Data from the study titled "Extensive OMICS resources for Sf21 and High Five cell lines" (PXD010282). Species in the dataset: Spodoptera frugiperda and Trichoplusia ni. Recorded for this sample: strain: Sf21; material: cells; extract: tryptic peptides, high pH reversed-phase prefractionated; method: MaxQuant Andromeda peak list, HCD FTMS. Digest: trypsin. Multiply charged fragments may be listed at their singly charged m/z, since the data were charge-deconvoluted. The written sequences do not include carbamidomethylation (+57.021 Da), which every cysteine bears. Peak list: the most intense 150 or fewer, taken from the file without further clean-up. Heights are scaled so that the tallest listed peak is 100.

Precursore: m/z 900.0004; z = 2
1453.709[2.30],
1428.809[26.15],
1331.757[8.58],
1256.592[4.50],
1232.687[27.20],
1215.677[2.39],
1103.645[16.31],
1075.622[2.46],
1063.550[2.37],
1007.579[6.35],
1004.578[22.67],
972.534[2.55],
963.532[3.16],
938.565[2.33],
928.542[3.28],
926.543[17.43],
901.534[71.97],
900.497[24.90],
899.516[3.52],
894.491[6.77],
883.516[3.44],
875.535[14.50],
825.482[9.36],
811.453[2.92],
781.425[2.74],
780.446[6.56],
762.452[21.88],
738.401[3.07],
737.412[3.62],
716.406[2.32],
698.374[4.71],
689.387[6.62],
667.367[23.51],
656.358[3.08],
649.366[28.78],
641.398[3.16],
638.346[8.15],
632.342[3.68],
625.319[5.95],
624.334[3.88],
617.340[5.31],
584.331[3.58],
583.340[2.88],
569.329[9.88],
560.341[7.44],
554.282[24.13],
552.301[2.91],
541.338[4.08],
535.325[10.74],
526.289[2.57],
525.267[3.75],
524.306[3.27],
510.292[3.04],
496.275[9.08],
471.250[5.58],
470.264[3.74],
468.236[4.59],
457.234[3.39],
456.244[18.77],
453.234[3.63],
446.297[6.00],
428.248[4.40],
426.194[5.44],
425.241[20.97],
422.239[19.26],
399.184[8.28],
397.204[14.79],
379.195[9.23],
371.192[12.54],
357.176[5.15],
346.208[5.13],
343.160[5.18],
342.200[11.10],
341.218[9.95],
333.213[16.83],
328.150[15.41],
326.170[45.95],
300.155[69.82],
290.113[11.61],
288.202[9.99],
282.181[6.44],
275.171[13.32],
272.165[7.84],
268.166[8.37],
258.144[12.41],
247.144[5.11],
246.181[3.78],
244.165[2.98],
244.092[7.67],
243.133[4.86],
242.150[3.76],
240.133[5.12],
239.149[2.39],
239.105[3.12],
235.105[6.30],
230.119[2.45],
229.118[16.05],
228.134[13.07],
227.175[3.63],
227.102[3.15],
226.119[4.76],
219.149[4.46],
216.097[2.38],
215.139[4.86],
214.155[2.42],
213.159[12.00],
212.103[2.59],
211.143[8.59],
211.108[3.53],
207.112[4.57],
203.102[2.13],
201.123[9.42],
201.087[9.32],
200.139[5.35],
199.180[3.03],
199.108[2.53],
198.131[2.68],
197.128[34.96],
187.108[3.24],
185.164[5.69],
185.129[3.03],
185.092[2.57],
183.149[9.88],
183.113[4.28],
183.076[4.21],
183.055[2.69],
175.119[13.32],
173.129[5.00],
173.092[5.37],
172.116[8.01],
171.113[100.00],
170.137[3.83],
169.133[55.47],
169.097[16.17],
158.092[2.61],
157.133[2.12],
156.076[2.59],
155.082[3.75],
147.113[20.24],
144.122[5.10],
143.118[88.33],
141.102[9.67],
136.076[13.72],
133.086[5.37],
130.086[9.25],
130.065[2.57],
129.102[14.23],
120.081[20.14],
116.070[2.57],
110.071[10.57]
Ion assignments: [(147.113, "y1"), (275.171, "y2"), (422.239, "y3"), (535.325, "y4"), (649.366, "y5"), (762.452, "y6"), (875.535, "y7"), (1004.578, "y8"), (1103.645, "y9"), (1232.687, "y10"), (1331.757, "y11"), (1428.809, "y12"), (171.113, "b2"), (300.155, "b3"), (371.192, "b4"), (129.102, "y1-H2O"), (130.086, "y1-NH3"), (258.144, "y2-NH3"), (632.342, "y5-NH3"), (143.118, "a2"), (141.102, "internal-AP-CO"), (169.097, "internal-AP"), (169.133, "internal-PV-CO"), (173.092, "internal-EA-CO"), (183.076, "internal-EA-H2O"), (197.128, "internal-PV"), (199.180, "internal-II-CO"), (200.139, "internal-IN-CO"), (201.087, "internal-EA"), (201.123, "internal-VE-CO"), (211.108, "internal-VE-H2O"), (215.139, "internal-EI-CO"), (227.175, "internal-II"), (228.134, "internal-IN"), (229.118, "internal-VE"), (243.133, "internal-EI"), (268.166, "internal-APV"), (326.170, "internal-PVE"), (341.218, "internal-IIN"), (342.200, "internal-VEI"), (397.204, "internal-VEAP"), (425.241, "internal-PVEV"), (470.264, "internal-EIIN"), (554.282, "internal-PVEVE"), (667.367, "internal-PVEVEI"), (120.081, "imm(F)"), (144.122, "a2 isotope"), (170.137, "internal-PV-CO isotope"), (172.116, "b2 isotope"), (198.131, "internal-PV isotope"), (230.119, "internal-VE isotope")]
Proposed peptide: AVEAPVEVEIINLFQK
Confidence: very strong
Modifications: none | Molecular formula: C83H135N19O25 | Mass error: -0.8 ppm | Explained intensity: 60% | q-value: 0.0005 | Residues whose order the peaks leave open: A1-V2